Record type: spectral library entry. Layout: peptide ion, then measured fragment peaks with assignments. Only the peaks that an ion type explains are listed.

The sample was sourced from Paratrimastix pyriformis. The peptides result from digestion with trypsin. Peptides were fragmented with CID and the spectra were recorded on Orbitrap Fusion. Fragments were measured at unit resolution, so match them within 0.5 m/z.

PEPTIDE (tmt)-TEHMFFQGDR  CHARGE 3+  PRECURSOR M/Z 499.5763
175.2 = 11.2 (y1)
299.3 = 91.4 (b3²⁺)
347.2 = 20.6 (y3)
364.8 = 92.4 (b4²⁺)
385.2 = 4.9 (y6²⁺)
432.2 = 5.1 (a2)
438.3 = 69.7 (b5²⁺)
450.7 = 19.2 (y7²⁺)
458.1 = 4.8 (y4-NH3)
460.2 = 32.5 (b2)
461.2 = 4.3 (b2 M+1)
475.1 = 32.0 (y4)
476.1 = 5.7 (y4 M+1)
493.7 = 15.5 (precursor-H2O³⁺)
511.7 = 11.5 (b6²⁺)
575.8 = 18.6 (b7²⁺)
597.2 = 100.0 (b3)
598.3 = 16.7 (b3 M+1)
622.2 = 89.5 (y5)
623.3 = 20.0 (y5 M+1)
661.8 = 34.9 (b9²⁺)
728.3 = 12.6 (b4)
769.3 = 80.6 (y6)
770.5 = 23.2 (y6 M+1)
900.3 = 15.7 (y7)
901.5 = 4.1 (y7 M+1)
How sure: near certain, 99%